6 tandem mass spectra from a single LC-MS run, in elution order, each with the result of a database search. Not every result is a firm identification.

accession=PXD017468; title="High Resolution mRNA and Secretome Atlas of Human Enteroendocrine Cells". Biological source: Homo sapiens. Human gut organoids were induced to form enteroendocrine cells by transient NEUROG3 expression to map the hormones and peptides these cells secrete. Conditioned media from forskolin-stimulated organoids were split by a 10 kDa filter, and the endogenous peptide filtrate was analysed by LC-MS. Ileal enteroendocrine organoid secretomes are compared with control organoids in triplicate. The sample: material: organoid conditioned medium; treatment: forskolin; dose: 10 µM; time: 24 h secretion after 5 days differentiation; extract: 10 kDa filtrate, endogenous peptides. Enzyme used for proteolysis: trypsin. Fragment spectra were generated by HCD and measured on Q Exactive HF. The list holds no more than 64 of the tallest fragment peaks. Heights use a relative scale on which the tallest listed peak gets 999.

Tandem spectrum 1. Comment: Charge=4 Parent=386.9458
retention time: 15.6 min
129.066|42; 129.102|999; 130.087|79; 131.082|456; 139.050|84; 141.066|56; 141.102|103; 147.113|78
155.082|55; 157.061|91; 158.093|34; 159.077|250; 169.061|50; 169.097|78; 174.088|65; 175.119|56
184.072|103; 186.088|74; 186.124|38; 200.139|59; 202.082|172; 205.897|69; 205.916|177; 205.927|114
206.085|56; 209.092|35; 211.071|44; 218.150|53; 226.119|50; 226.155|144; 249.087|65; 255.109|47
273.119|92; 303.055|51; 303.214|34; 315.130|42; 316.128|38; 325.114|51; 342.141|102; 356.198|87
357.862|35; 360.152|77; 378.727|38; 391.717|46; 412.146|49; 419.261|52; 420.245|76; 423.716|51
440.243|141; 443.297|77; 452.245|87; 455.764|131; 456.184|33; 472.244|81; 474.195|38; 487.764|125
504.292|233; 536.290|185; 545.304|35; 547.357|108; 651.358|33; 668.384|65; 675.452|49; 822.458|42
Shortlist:
- SANSNPAM[+15.9949]APRERK (almost certain)
Mods: oxidation on M8 | Precursor error: +1.0 ppm | Explained intensity: 54%
Assignments: 147.113 y1, 303.214 y2, 378.727 y6^2, 452.245 y7^2, 487.764 y8^2, 536.290 y9^2, 357.862 y9^3, 159.077 b2, 273.119 b3, 360.152 b4, 474.195 b5, 129.102 y1-H2O, 130.087 y1-NH3, 668.384 y5-NH3, 420.245 y7-CH4SO^2, 455.764 y8-CH4SO^2, 504.292 y9-CH4SO^2, 141.066 b2-H2O, 255.109 b3-H2O, 342.141 b4-H2O, 456.184 b5-H2O, 131.082 a2, 316.128 int NSN

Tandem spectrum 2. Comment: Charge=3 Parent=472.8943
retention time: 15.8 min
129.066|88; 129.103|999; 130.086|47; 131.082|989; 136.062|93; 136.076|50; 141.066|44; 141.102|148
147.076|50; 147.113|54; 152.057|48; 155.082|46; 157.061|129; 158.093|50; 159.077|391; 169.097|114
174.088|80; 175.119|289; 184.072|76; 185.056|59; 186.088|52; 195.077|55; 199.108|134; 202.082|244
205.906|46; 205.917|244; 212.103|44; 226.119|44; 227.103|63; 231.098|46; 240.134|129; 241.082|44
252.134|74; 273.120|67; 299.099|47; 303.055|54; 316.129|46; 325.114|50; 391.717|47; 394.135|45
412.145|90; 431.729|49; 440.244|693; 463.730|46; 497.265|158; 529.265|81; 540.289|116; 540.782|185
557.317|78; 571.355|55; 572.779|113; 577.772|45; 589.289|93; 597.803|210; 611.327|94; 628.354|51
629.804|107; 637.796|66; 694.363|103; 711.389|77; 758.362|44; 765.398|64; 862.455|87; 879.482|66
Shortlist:
- SANSNPAM[+15.9949]APRER (almost certain)
Mods: oxidation on M8 | Precursor error: +2.5 ppm | Explained intensity: 40%
Assignments: 175.119 y1, 557.317 y4, 628.354 y5, 529.265 y9^2, 572.779 y10^2, 629.804 y11^2, 159.077 b2, 273.120 b3, 158.093 y1-NH3, 540.289 y4-NH3, 611.327 y5-NH3, 711.389 y6-CH4SO, 758.362 y6-NH3, 879.482 y8-CH4SO, 463.730 y8-NH3^2, 497.265 y9-CH4SO^2, 540.782 y10-CH4SO^2, 597.803 y11-CH4SO^2, 141.066 b2-H2O, 131.082 a2, 316.129 int NSN

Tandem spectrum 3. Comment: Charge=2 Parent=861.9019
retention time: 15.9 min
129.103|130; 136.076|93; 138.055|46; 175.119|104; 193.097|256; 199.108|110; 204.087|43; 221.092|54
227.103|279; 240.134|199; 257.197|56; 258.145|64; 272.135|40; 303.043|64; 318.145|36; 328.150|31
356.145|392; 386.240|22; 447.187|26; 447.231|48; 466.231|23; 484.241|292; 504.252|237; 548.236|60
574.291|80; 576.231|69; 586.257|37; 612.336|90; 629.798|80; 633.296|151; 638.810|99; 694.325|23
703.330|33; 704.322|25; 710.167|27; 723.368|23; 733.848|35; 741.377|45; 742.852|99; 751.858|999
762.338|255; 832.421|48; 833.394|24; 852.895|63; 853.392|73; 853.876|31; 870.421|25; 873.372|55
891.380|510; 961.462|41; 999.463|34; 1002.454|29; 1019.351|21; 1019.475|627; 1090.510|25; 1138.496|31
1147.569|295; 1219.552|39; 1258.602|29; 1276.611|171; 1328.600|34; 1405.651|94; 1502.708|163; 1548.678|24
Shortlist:
- GYPEEKKEEEGSANR (almost certain)
Mods: none | Precursor error: +2.1 ppm | Explained intensity: 90%
Assignments: 175.119 y1, 447.231 y4, 504.252 y5, 633.296 y6, 762.338 y7, 891.380 y8, 1019.475 y9, 1147.569 y10, 574.291 y10^2, 1276.611 y11, 638.810 y11^2, 1405.651 y12, 703.330 y12^2, 1502.708 y13, 751.858 y13^2, 833.394 y14^2, 221.092 b2, 318.145 b3, 447.187 b4, 576.231 b5, 704.322 b6, 832.421 b7, 961.462 b8, 1090.510 b9, 1219.552 b10, 1548.678 b14, 272.135 y2-NH3, 873.372 y8-H2O, 1002.454 y9-NH3, 1258.602 y11-H2O, 694.325 y12-H2O^2, 742.852 y13-H2O^2, 193.097 a2, 548.236 a5, 852.895 prec-H2O^2, 853.392 prec-NH3^2, 199.108 int PE-CO, 227.103 int PE, 240.134 int EK-H2O, 257.197 int KK, 258.145 int EK, 356.145 int PEE, 386.240 int EKK, 484.241 int PEEK, 612.336 int PEEKK, 741.377 int PEEKKE, 136.076 imm. Y

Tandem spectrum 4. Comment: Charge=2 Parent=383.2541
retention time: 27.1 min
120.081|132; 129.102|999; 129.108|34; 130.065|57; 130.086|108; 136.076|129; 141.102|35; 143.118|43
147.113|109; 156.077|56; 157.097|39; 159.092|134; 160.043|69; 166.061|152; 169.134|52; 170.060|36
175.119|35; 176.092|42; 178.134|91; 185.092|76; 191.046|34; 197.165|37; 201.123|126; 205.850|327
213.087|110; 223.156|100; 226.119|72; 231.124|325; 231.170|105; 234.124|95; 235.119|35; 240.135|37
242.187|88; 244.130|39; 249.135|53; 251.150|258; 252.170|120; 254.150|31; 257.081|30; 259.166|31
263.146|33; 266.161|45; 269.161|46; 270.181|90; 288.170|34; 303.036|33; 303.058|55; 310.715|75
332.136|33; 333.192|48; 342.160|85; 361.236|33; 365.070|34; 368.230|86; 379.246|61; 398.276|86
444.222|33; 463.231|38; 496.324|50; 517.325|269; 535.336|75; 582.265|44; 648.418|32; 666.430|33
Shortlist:
- VAVHLVK (about even)
Assignments: 147.113 y1, 496.324 y4, 666.430 y6, 270.181 b3, 129.102 y1-H2O, 130.086 y1-NH3, 252.170 b3-H2O, 143.118 a2, 242.187 a3

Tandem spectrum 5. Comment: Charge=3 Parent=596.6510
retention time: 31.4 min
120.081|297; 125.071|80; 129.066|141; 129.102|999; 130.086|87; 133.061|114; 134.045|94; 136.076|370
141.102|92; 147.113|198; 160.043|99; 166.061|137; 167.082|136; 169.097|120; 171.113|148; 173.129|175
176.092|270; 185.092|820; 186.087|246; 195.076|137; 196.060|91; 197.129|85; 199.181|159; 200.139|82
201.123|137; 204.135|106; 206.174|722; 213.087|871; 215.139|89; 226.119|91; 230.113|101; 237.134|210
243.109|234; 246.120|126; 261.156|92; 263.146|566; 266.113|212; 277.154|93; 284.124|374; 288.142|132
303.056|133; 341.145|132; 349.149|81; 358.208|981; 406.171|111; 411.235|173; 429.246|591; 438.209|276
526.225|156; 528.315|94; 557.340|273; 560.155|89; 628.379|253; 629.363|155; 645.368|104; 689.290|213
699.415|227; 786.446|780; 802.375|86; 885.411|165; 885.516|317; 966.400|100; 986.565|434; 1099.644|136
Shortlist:
- DPAGGQYLTVSAAKAPGGK (almost certain)
Mods: none | Precursor error: +5.5 ppm | Explained intensity: 71%
Assignments: 147.113 y1, 204.135 y2, 261.156 y3, 358.208 y4, 429.246 y5, 557.340 y6, 628.379 y7, 699.415 y8, 786.446 y9, 885.516 y10, 986.565 y11, 1099.644 y12, 213.087 b2, 284.124 b3, 341.145 b4, 526.225 b6, 689.290 b7, 802.375 b8, 129.102 y1-H2O, 130.086 y1-NH3, 195.076 b2-H2O, 266.113 b3-H2O, 885.411 b9-H2O, 185.092 a2, 129.066 int AG, 141.102 int PA-CO, 169.097 int PA, 173.129 int TV-CO, 186.087 int GQ, 197.129 int LT-H2O, 200.139 int AK, 201.123 int TV, 215.139 int LT, 226.119 int PAG, 230.113 int SAA, 243.109 int GGQ, 277.154 int YL, 349.149 int GQY, 406.171 int GGQY, 136.076 imm. Y

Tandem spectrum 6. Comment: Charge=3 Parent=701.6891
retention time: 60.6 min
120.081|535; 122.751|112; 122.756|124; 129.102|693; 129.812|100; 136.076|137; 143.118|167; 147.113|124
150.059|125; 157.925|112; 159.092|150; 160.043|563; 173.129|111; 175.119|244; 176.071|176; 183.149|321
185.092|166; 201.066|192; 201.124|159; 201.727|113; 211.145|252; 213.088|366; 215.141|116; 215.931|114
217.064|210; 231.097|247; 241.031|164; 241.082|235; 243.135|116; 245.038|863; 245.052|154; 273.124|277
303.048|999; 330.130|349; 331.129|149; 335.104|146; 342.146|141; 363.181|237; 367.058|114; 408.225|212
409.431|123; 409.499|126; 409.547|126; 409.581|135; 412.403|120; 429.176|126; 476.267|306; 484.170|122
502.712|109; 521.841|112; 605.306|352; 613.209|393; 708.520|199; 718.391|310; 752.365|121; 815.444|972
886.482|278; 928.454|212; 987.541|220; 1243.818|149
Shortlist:
- EEENEMIKLTAPLEIGMR (highly likely)
Mods: none | Precursor error: +3.2 ppm | Explained intensity: 27%
Assignments: 175.119 y1, 363.181 y3, 476.267 y4, 605.306 y5, 718.391 y6, 815.444 y7, 408.225 y7^2, 886.482 y8, 241.082 b2-H2O, 484.170 b4-H2O, 613.209 b5-H2O, 231.097 a2